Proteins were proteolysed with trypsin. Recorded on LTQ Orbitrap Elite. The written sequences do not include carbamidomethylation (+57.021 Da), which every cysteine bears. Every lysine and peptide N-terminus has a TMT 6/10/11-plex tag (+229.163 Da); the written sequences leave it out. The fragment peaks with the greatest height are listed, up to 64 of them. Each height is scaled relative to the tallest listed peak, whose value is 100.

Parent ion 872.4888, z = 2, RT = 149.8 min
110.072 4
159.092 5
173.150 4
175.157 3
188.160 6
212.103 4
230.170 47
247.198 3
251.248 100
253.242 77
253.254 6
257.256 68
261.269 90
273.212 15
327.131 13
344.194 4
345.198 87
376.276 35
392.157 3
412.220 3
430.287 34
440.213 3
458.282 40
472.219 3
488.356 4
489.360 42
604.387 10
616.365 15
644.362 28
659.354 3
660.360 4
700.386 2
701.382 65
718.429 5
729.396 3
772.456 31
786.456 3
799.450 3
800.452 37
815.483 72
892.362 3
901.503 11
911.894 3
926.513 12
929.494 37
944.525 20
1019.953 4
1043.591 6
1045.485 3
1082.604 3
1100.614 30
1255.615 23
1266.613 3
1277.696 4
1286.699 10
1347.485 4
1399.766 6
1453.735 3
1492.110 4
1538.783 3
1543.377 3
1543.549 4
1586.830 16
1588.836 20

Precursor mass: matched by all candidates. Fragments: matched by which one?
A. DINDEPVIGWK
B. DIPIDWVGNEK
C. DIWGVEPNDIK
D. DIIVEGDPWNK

Option C. Matched b and y ions stand at 6 for A, 6 for B, 17 for C and 6 for D.

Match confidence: near certain
Fragment assignments: 376.276 y1, 489.360 y2, 604.387 y3, 718.429 y4, 815.483 y5, 944.525 y6, 1043.591 y7, 1100.614 y8, 1286.699 y9, 1399.766 y10, 345.198 b1, 458.282 b2, 644.362 b3, 701.382 b4, 800.452 b5, 929.494 b6, 1255.615 b9, 926.513 y6-H2O, 1082.604 y8-H2O, 430.287 a2, 616.365 a3, 772.456 a5, 901.503 a6, 212.103 int PN, 327.131 int PND, 440.213 int VEPN, 472.219 int WGVE, 159.092 imm W, 230.170 whole tag